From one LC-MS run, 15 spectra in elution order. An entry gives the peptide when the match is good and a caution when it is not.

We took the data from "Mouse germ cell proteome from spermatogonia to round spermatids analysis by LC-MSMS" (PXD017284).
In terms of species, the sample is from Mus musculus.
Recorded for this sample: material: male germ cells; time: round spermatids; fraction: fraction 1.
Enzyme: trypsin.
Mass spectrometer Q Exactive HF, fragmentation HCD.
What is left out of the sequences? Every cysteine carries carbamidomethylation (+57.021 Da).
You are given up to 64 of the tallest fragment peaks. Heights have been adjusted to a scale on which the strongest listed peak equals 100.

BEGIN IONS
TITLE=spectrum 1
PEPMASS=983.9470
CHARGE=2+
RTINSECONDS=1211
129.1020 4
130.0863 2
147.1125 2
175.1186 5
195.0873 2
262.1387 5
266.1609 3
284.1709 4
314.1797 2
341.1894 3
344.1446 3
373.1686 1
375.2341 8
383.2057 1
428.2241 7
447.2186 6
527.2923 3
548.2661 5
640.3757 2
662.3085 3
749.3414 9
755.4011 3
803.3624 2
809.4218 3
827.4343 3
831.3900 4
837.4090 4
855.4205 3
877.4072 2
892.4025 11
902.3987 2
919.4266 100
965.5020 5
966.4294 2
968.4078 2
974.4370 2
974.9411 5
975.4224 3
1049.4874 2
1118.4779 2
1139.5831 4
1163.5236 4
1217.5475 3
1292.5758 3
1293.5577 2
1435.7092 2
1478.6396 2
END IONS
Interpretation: KGQSSWENSNVSNTGQDK as its M+1 isotope, high
Monoisotopic mass: 1964.8824 Da | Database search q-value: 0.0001 | Order not shown by the fragments: K1-Q3, S9-N10, G15-Q16
Assigned peaks: 147.1125 (y1), 262.1387 (y2), 447.2186 (y4), 548.2661 (y5), 662.3085 (y6), 749.3414 (y7), 1049.4874 (y10), 1163.5236 (y11), 1292.5758 (y12), 1478.6396 (y13), 314.1797 (b3), 803.3624 (b7), 1118.4779 (b10), 1217.5475 (b11), 129.1020 (y1-H2O), 130.0863 (y1-NH3), 373.1686 (y3-NH3), 831.3900 (y8-NH3), 383.2057 (b4-H2O), 974.4370 (p-H2O++), 974.9411 (p-NH3++)

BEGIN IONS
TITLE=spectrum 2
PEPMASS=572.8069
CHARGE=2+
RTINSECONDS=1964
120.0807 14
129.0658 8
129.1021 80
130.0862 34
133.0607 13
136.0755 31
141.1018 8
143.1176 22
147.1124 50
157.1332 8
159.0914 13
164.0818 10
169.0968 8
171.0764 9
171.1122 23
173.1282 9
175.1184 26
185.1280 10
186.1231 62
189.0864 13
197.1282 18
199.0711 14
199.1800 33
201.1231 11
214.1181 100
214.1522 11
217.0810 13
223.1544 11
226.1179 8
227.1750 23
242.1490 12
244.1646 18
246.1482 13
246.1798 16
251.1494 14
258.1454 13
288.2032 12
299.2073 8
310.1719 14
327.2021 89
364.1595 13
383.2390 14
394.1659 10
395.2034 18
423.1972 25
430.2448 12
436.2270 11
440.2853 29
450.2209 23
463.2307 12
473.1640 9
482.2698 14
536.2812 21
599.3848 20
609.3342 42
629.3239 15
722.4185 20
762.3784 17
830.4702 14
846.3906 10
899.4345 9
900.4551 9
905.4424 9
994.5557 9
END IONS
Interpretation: N[+0.9840]GLHLPEHVK, high
Monoisotopic mass: 1143.6037 Da | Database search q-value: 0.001 | Order not shown by the fragments: N1-L3, P6-E7
Assigned peaks: 147.1124 (y1), 246.1798 (y2), 383.2390 (y3), 609.3342 (y5), 722.4185 (y6), 430.2448 (y7++), 423.1972 (b4), 536.2812 (b5), 762.3784 (b7), 899.4345 (b8), 450.2209 (b8++), 129.1021 (y1-H2O), 130.0862 (y1-NH3), 258.1454 (a3), 395.2034 (a4), 364.1595 (int PEH), 463.2307 (int PEHV)

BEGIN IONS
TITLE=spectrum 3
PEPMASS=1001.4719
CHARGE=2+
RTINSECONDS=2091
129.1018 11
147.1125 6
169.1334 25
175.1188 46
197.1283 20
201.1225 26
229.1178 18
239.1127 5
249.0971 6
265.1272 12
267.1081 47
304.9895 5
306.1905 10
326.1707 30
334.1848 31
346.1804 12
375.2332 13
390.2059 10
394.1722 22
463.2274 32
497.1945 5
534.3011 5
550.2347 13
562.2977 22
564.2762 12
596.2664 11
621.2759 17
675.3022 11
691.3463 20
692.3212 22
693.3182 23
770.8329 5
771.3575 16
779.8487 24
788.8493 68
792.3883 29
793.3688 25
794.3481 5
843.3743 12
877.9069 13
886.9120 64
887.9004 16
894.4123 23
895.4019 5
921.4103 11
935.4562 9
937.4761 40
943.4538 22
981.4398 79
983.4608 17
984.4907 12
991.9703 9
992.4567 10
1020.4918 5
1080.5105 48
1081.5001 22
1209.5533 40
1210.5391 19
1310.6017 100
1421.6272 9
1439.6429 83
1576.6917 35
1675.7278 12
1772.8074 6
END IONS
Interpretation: DIPVHETEVSTTAACSQR as its M+1 isotope, high
Monoisotopic mass: 1999.9269 Da | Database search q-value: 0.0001 | Order not shown by the fragments: S16-Q17
Assigned peaks: 175.1188 (y1), 390.2059 (y3), 550.2347 (y4), 621.2759 (y5), 692.3212 (y6), 793.3688 (y7), 894.4123 (y8), 981.4398 (y9), 1080.5105 (y10), 1209.5533 (y11), 1310.6017 (y12), 1439.6429 (y13), 1576.6917 (y14), 788.8493 (y14++), 1772.8074 (y16), 886.9120 (y16++), 943.4538 (y17++), 229.1178 (b2), 326.1707 (b3), 562.2977 (b5), 691.3463 (b6), 792.3883 (b7), 1020.4918 (b9), 596.2664 (y11-H2O++), 1421.6272 (y13-H2O), 779.8487 (y14-H2O++), 877.9069 (y16-H2O++), 201.1225 (a2), 534.3011 (a5), 991.9703 (p-H2O++), 992.4567 (p-NH3++), 169.1334 (int PV-CO), 197.1283 (int PV), 239.1127 (int HE-CO), 249.0971 (int HE-H2O), 267.1081 (int HE), 334.1848 (int PVH), 463.2274 (int PVHE), 497.1945 (int HETE), 564.2762 (int PVHET), 693.3182 (int PVHETE)

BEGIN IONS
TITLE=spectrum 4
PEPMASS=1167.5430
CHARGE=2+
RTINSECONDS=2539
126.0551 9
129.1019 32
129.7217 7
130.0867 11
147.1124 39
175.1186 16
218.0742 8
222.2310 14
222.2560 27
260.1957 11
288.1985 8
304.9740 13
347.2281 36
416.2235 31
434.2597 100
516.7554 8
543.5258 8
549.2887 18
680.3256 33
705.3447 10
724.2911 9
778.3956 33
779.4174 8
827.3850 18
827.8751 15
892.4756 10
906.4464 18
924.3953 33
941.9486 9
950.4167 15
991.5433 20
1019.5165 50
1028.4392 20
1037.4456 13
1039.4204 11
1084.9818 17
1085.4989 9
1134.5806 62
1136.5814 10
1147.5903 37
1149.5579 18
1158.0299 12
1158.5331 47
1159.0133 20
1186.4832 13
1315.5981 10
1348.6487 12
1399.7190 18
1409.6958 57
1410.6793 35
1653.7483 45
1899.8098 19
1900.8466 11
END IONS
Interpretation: ASTRPQHQIQFDEDMDSSLK as its M+1 isotope, high
Monoisotopic mass: 2332.0754 Da | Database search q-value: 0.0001 | Order not shown by the fragments: A1-R4, P5-H7, I9-Q10, E13-D14
Assigned peaks: 147.1124 (y1), 260.1957 (y2), 347.2281 (y3), 434.2597 (y4), 549.2887 (y5), 680.3256 (y6), 924.3953 (y8), 1039.4204 (y9), 1186.4832 (y10), 416.2235 (b4), 778.3956 (b7), 906.4464 (b8), 1147.5903 (b10), 1409.6958 (b12), 705.3447 (b12++), 1653.7483 (b14), 827.3850 (b14++), 1899.8098 (b16), 950.4167 (b16++), 1037.4456 (b18++), 129.1019 (y1-H2O), 130.0867 (y1-NH3), 1900.8466 (y16-NH3), 1028.4392 (b18-H2O++), 1084.9818 (b19-H2O++), 1158.0299 (p-H2O++), 1158.5331 (p-NH3++)

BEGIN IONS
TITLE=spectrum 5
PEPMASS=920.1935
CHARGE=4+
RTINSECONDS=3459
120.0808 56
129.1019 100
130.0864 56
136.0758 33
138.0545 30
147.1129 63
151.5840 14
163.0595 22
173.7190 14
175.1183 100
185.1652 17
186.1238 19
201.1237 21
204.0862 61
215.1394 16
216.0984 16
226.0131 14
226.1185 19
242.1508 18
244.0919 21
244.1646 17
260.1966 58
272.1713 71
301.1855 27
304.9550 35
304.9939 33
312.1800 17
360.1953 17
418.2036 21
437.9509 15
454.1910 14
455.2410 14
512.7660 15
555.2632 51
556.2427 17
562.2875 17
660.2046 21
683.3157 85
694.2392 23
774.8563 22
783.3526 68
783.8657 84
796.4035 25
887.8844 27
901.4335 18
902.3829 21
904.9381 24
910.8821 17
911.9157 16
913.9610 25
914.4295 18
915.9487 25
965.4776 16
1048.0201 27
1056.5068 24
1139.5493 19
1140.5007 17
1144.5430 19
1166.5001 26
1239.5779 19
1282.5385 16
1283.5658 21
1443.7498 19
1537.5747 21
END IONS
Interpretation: EN[+0.9840]GSGHEAPLQLRPPLEPSTPGSGQDDLIQHQDR as its M+1 isotope, medium; or ENGSGHEAPLQ[+0.9840]LRPPLEPSTPGSGQDDLIQHQDR as its M+1 isotope, very low; or ENGSGHEAPLQLRPPLEPSTPGSGQ[+0.9840]DDLIQHQDR as its M+1 isotope, very low
Assigned peaks for the leading candidate: 175.1183 (y1), 418.2036 (y3), 555.2632 (y4), 683.3157 (y5), 796.4035 (y6), 455.2410 (y7++), 512.7660 (y8++), 1139.5493 (y9), 965.4776 (y26+++), 913.9610 (b17++), 1056.5068 (b20++), 774.8563 (y14-NH3++), 694.2392 (b7-H2O), 904.9381 (b17-H2O++), 1048.0201 (b20-NH3++)

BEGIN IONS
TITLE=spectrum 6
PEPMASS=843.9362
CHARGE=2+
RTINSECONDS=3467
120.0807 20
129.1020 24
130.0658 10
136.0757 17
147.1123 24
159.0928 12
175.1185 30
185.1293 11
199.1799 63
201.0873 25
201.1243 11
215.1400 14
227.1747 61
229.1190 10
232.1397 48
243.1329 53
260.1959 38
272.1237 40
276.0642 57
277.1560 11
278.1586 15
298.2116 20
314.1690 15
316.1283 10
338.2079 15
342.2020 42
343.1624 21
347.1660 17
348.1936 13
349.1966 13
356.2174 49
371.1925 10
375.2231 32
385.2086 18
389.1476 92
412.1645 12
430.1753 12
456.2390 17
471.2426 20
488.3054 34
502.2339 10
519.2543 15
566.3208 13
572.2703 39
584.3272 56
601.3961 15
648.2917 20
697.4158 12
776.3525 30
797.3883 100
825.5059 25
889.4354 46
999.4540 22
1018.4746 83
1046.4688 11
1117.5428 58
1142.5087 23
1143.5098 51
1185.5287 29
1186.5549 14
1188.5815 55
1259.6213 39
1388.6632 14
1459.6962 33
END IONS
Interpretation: LLAEAAVELQEENTR as its M+1 isotope, high
Monoisotopic mass: 1684.8632 Da | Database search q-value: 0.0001 | Order not shown by the fragments: E12-T14
Assigned peaks: 175.1185 (y1), 519.2543 (y4), 648.2917 (y5), 776.3525 (y6), 889.4354 (y7), 1018.4746 (y8), 1117.5428 (y9), 1188.5815 (y10), 1259.6213 (y11), 1388.6632 (y12), 1459.6962 (y13), 227.1747 (b2), 298.2116 (b3), 199.1799 (a2), 272.1237 (int AEA), 314.1690 (int LAE), 342.2020 (int VEL), 343.1624 (int AEAA), 371.1925 (int ELQ), 385.2086 (int LAEA)

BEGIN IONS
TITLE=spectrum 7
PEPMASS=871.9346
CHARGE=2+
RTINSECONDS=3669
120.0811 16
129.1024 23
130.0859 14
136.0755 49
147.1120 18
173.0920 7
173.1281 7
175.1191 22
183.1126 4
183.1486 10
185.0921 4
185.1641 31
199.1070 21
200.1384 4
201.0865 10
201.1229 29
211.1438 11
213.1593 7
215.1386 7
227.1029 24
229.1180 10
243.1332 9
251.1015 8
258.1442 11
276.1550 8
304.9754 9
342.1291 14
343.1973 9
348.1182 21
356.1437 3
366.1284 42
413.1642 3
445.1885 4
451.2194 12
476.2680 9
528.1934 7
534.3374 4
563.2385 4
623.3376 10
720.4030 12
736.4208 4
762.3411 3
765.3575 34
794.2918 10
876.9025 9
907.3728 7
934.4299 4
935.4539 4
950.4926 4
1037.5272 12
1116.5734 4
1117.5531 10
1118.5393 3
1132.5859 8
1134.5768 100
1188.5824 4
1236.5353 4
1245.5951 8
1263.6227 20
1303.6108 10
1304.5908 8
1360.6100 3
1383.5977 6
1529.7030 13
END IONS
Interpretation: LVPEDADEHLFSLEK as its M+1 isotope, high
Monoisotopic mass: 1740.8570 Da | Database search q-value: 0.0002 | Order not shown by the fragments: L1-V2, P3-E4, D7-H9, S12-L13
Assigned peaks: 147.1120 (y1), 276.1550 (y2), 476.2680 (y4), 623.3376 (y5), 736.4208 (y6), 1117.5531 (y9), 1188.5824 (y10), 1303.6108 (y11), 1529.7030 (y13), 765.3575 (y13++), 213.1593 (b2), 129.1024 (y1-H2O), 130.0859 (y1-NH3), 258.1442 (y2-H2O), 185.1641 (a2), 342.1291 (int PED), 413.1642 (int PEDA), 528.1934 (int PEDAD), 120.0811 (imm. F)

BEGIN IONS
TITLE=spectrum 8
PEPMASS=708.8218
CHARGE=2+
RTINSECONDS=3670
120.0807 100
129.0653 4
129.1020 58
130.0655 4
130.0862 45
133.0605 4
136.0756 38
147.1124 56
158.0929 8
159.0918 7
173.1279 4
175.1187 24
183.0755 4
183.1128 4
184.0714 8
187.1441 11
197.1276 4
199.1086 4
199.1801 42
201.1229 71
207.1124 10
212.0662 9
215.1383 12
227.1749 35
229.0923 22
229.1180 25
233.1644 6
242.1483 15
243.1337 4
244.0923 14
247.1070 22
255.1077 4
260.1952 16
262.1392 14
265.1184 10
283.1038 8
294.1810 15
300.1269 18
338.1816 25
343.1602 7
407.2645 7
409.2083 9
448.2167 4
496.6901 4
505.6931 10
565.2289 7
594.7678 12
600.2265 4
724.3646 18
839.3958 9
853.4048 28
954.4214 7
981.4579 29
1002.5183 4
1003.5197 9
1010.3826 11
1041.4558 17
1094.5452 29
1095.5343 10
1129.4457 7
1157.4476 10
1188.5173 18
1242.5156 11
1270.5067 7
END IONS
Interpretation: DLFSDGHSEFLK plus a sodium ion in place of a proton (+21.982 Da), site not determined, fairly high
Assigned peaks: 147.1124 (y1), 260.1952 (y2), 407.2645 (y3), 409.2083 (y7++), 954.4214 (y8), 1041.4558 (y9), 1188.5173 (y10), 594.7678 (y10++), 229.1180 (b2), 600.2265 (b5), 1010.3826 (b9), 505.6931 (b9++), 1157.4476 (b10), 129.1020 (y1-H2O), 130.0862 (y1-NH3), 496.6901 (b9-H2O++), 201.1229 (a2), 1129.4457 (a10), 120.0807 (imm. F)

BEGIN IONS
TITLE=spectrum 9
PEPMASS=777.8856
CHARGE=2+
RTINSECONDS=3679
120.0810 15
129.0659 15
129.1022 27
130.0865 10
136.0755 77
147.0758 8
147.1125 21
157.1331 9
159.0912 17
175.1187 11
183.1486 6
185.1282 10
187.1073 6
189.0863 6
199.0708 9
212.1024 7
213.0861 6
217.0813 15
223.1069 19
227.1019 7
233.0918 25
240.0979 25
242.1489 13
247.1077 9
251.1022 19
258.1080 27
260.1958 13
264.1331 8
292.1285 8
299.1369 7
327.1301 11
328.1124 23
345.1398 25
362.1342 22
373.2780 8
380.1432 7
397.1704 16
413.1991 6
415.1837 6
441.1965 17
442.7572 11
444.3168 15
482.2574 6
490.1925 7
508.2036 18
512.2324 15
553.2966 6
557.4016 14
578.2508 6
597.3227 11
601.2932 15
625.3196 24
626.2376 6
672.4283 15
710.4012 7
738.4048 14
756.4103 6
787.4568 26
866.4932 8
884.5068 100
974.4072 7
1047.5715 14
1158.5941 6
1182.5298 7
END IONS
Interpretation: YSEQYPN[+0.9840]DIALLK, high
Monoisotopic mass: 1553.7613 Da | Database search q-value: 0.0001 | Order not shown by the fragments: Y1-S2
Assigned peaks: 147.1125 (y1), 260.1958 (y2), 373.2780 (y3), 444.3168 (y4), 557.4016 (y5), 672.4283 (y6), 787.4568 (y7), 884.5068 (y8), 442.7572 (y8++), 1047.5715 (y9), 251.1022 (b2), 380.1432 (b3), 508.2036 (b4), 129.1022 (y1-H2O), 130.0865 (y1-NH3), 866.4932 (y8-H2O), 1158.5941 (y10-NH3), 233.0918 (b2-H2O), 362.1342 (b3-H2O), 490.1925 (b4-H2O), 223.1069 (a2), 157.1331 (int IA-CO), 185.1282 (int IA), 189.0863 (int SE-CO), 199.0708 (int SE-H2O), 213.0861 (int PN[+0.9840]), 217.0813 (int SE), 240.0979 (int EQ-H2O), 258.1080 (int EQ), 264.1331 (int QY-CO), 292.1285 (int QY), 327.1301 (int SEQ-H2O), 328.1124 (int PN[+0.9840]D), 345.1398 (int SEQ), 415.1837 (int N[+0.9840]DIA), 441.1965 (int PN[+0.9840]DI), 512.2324 (int PN[+0.9840]DIA), 625.3196 (int PN[+0.9840]DIAL), 136.0755 (imm. Y)

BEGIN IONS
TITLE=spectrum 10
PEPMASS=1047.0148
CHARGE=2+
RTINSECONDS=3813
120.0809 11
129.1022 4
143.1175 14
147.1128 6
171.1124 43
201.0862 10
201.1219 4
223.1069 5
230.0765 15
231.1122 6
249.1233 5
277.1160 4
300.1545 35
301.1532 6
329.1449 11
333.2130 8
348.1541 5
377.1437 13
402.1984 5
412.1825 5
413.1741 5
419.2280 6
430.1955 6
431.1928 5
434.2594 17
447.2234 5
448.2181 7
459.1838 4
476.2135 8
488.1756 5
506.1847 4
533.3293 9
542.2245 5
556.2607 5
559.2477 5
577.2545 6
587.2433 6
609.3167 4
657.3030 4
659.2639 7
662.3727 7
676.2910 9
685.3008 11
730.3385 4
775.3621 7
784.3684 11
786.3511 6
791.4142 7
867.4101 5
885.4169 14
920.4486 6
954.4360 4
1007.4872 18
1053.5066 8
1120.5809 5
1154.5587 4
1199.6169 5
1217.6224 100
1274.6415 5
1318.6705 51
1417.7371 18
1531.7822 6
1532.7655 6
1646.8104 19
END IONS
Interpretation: VAEFNN[+0.9840]VTPLSEEEVTSVK, low; or VAEFN[+0.9840]NVTPLSEEEVTSVK, low
The fragments leave the site open.
Assigned peaks for the leading candidate: 147.1128 (y1), 333.2130 (y3), 434.2594 (y4), 533.3293 (y5), 662.3727 (y6), 791.4142 (y7), 920.4486 (y8), 1007.4872 (y9), 1120.5809 (y10), 1217.6224 (y11), 609.3167 (y11++), 1318.6705 (y12), 1417.7371 (y13), 1532.7655 (y14), 1646.8104 (y15), 171.1124 (b2), 300.1545 (b3), 447.2234 (b4), 676.2910 (b6), 775.3621 (b7), 129.1022 (y1-H2O), 1199.6169 (y11-H2O), 659.2639 (b6-NH3), 143.1175 (a2), 419.2280 (a4), 201.0862 (int AE), 201.1219 (int VT), 230.0765 (int NN[+0.9840]), 249.1233 (int EF-CO), 277.1160 (int EF), 329.1449 (int NN[+0.9840]V), 348.1541 (int AEF), 377.1437 (int FNN[+0.9840]), 430.1955 (int NN[+0.9840]VT), 476.2135 (int FNN[+0.9840]V), 506.1847 (int EFNN[+0.9840]), 556.2607 (int PLSEE), 685.3008 (int PLSEEE), 120.0809 (imm. F)

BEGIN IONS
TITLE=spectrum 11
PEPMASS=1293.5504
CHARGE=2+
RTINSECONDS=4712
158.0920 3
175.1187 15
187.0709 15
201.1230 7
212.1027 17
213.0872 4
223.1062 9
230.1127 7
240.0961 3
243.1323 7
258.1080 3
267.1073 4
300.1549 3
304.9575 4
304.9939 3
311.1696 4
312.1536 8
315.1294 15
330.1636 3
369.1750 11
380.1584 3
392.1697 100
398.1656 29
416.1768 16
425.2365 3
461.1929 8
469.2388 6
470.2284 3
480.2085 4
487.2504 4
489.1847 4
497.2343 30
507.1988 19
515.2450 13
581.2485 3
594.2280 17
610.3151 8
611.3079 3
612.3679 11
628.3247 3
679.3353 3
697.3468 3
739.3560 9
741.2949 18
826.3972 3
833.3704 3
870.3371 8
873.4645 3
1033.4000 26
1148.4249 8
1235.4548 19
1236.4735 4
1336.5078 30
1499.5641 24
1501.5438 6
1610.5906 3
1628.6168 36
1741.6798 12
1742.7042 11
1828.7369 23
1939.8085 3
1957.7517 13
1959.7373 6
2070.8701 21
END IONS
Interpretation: GEQTVLESIEYTSDYEFSN[+0.9840]GCR as its M+1 isotope, medium
Assigned peaks: 175.1187 (y1), 392.1697 (y3), 507.1988 (y4), 594.2280 (y5), 741.2949 (y6), 870.3371 (y7), 1033.4000 (y8), 1148.4249 (y9), 1235.4548 (y10), 1336.5078 (y11), 1499.5641 (y12), 1628.6168 (y13), 1741.6798 (y14), 1828.7369 (y15), 1957.7517 (y16), 2070.8701 (y17), 187.0709 (b2), 315.1294 (b3), 416.1768 (b4), 515.2450 (b5), 628.3247 (b6), 158.0920 (y1-NH3), 489.1847 (y4-H2O), 1610.5906 (y13-H2O), 398.1656 (b4-H2O), 497.2343 (b5-H2O), 610.3151 (b6-H2O), 611.3079 (b6-NH3), 739.3560 (b7-H2O), 826.3972 (b8-H2O), 487.2504 (a5), 201.1230 (int TV), 212.1027 (int QT-H2O), 230.1127 (int QT), 240.0961 (int EQ-H2O), 243.1323 (int LE), 258.1080 (int EQ), 312.1536 (int LES-H2O), 330.1636 (int LES)

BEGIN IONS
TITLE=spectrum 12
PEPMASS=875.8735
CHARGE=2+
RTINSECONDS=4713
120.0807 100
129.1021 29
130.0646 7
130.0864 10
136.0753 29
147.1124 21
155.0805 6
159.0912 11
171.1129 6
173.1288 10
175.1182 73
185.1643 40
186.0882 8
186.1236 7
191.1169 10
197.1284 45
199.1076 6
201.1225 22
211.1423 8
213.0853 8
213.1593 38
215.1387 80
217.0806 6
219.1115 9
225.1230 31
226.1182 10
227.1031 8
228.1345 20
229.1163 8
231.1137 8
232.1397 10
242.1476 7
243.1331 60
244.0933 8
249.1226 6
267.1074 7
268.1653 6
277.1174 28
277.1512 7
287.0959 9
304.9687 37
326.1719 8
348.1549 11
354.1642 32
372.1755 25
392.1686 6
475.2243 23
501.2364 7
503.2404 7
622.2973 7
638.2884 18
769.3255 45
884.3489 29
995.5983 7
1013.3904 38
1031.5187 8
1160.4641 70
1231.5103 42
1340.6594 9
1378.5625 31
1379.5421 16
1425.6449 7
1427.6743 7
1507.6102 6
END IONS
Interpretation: ELEFAFEDMYNADR as its M+1 isotope, high
Monoisotopic mass: 1748.7352 Da | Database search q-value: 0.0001 | Order not shown by the fragments: E1-L2, N11-D13
Assigned peaks: 175.1182 (y1), 475.2243 (y4), 638.2884 (y5), 769.3255 (y6), 884.3489 (y7), 1013.3904 (y8), 1160.4641 (y9), 1231.5103 (y10), 1378.5625 (y11), 1507.6102 (y12), 243.1331 (b2), 372.1755 (b3), 225.1230 (b2-H2O), 354.1642 (b3-H2O), 501.2364 (b4-H2O), 215.1387 (a2), 186.0882 (int NA), 191.1169 (int FA-CO), 219.1115 (int FA), 249.1226 (int EF-CO), 277.1174 (int EF), 348.1549 (int EFA), 120.0807 (imm. F), 136.0753 (imm. Y)

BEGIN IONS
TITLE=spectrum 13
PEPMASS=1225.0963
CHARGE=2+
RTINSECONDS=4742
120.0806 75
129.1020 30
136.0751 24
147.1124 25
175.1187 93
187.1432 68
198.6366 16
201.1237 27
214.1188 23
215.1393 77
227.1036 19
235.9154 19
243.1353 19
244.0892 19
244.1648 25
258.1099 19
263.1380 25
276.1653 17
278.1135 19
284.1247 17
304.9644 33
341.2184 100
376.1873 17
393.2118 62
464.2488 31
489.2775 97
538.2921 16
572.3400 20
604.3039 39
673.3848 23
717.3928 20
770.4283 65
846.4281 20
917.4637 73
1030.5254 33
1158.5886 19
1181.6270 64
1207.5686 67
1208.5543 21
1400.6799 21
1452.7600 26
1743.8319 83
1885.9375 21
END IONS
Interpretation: TLVNYDPMDEIQIAEIN[+0.9840]SQVR, fairly high
Monoisotopic mass: 2448.1843 Da | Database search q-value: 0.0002 | Order not shown by the fragments: T1-L2, V3-D6, P7-I11, Q12-I13, S18-V20
Assigned peaks: 175.1187 (y1), 489.2775 (y4), 604.3039 (y5), 717.3928 (y6), 846.4281 (y7), 917.4637 (y8), 1158.5886 (y10), 1743.8319 (y15), 215.1393 (b2), 187.1432 (a2), 136.0751 (imm. Y)

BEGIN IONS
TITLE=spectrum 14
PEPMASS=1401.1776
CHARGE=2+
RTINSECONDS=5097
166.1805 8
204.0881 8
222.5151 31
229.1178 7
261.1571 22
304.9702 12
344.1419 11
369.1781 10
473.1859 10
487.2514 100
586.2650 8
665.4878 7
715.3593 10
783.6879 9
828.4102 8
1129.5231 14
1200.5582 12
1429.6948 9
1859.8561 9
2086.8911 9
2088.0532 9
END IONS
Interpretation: IDDLEKNIADLMTQAGVEELDPENK as its M+1 isotope, fairly high
Monoisotopic mass: 2799.3484 Da | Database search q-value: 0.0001 | Order not shown by the fragments: I1-D2, L4-E5, K6-N7, A9-M12, T13-Q14, G16-E19, L20-D21, P22-E23, N24-K25
Assigned peaks: 261.1571 (y2), 487.2514 (y4), 715.3593 (y6), 1129.5231 (y10), 1200.5582 (y11), 1429.6948 (y13), 1859.8561 (y17), 229.1178 (b2), 344.1419 (b3), 586.2650 (b5), 828.4102 (b7), 473.1859 (int DDLE)

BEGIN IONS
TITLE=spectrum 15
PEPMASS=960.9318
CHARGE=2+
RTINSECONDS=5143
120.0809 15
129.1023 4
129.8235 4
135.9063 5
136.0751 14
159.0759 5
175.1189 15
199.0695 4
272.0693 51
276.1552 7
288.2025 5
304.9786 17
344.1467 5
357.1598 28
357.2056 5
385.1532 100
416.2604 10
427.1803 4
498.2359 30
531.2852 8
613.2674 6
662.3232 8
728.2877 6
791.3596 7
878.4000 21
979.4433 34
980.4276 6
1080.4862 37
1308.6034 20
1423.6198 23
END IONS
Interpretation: CQ[-17.0265]LLDDLTTSEMDQLR, medium
Assigned peaks: 175.1189 (y1), 288.2025 (y2), 416.2604 (y3), 531.2852 (y4), 662.3232 (y5), 791.3596 (y6), 878.4000 (y7), 979.4433 (y8), 1080.4862 (y9), 1308.6034 (y11), 1423.6198 (y12), 272.0693 (b2), 385.1532 (b3), 498.2359 (b4), 613.2674 (b5), 728.2877 (b6), 357.1598 (a3)